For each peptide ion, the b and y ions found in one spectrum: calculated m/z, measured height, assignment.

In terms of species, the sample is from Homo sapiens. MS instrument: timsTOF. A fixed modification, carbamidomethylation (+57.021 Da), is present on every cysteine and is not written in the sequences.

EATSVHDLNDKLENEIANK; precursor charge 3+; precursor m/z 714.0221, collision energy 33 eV
{919.966, 1000} y16 2+
{332.193, 606} y3
{484.228, 606} b9 2+
{700.873, 570} y12 2+
{605.789, 565} b11 2+
{688.362, 466} y6
{826.916, 456} y14 2+
{876.450, 451} y15 2+
{970.490, 420} y17 2+
{1082.475, 420} b10
{389.167, 404} b4
{587.309, 389} y10 2+
{445.277, 383} y4
{930.489, 383} y8
{625.294, 378} b6
{529.796, 357} y9 2+
{726.852, 357} b13 2+
{904.937, 342} b16 2+
{1566.739, 337} b14
{817.405, 316} y7
{853.405, 316} b8
{848.395, 311} b15 2+
{261.156, 295} y2
{758.386, 290} y13 2+
{1058.584, 270} y9
{1287.654, 228} y11
{783.873, 223} b14 2+
{740.321, 212} b7
{302.135, 181} b3
{644.331, 109} y11 2+

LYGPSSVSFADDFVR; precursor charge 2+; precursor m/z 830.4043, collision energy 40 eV
{956.447, 1000} y8
{704.361, 309} b7
{722.347, 297} y6
{869.415, 228} y7
{421.256, 210} y3
{651.310, 207} y5
{1383.654, 188} y13
{1055.516, 168} y9
{277.155, 148} b2
{536.283, 143} y4
{1326.632, 138} y12
{1142.548, 129} y10
{938.462, 110} b9
{605.293, 108} b6
{1229.580, 98} y11
{791.393, 77} b8
{1124.526, 52} b11
{334.176, 51} b3
{431.229, 33} b4
{1546.717, 33} y14
{1239.553, 32} b12
{518.261, 31} b5
{1009.499, 25} b10

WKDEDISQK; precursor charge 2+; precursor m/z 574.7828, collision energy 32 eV
{834.384, 1000} y7
{475.287, 734} y4
{430.208, 496} b3
{590.314, 459} y5
{674.278, 455} b5
{719.357, 450} y6
{787.362, 432} b6
{962.479, 329} y8
{275.171, 288} y2
{362.203, 252} y3
{1002.453, 203} b8

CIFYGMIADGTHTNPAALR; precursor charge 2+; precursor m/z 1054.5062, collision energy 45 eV
{527.330, 1000} y5
{1037.549, 924} y10
{1152.576, 873} y11
{885.400, 796} b7
{1524.759, 458} y15
{742.421, 424} y7
{1336.697, 398} y13
{1223.613, 297} y12

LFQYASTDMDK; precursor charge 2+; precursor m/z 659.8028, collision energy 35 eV
{930.387, 1000} y8
{696.287, 740} y6
{767.324, 555} y7
{261.160, 287} b2
{508.207, 243} y4
{389.218, 192} b3
{609.255, 160} y5
{1058.446, 130} y9
{552.282, 111} b4
{393.180, 94} y3
{926.425, 90} b8
{623.319, 89} b5
{262.140, 72} y2
{1172.493, 60} b10
{1205.514, 54} y10

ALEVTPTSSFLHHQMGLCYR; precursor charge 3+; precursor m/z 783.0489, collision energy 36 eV
{413.239, 1000} b4
{917.430, 703} y15 2+
{967.954, 674} y16 2+
{731.348, 620} y11 2+
{1082.009, 595} y18 2+
{514.287, 570} b5
{314.171, 358} b3
{611.340, 326} b6
{868.903, 312} y14 2+
{927.418, 301} y7
{1064.476, 233} y8
{712.388, 229} b7
{1017.488, 190} y17 2+
{1146.604, 179} b11
{774.864, 172} y12 2+
{1201.535, 151} y9
{668.318, 140} y5

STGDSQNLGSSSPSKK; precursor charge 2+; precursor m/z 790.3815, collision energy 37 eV
{777.410, 1000} y8
{633.357, 857} y6
{448.167, 708} b5
{803.353, 660} b8
{546.325, 653} y5
{576.226, 626} b6
{860.374, 497} b9
{361.135, 490} b4
{1305.555, 463} b14
{720.389, 428} y7
{1132.596, 408} y11
{947.406, 320} b10
{362.240, 306} y3
{890.494, 299} y9
{1219.628, 292} y12
{1004.537, 245} y10
{459.293, 218} y4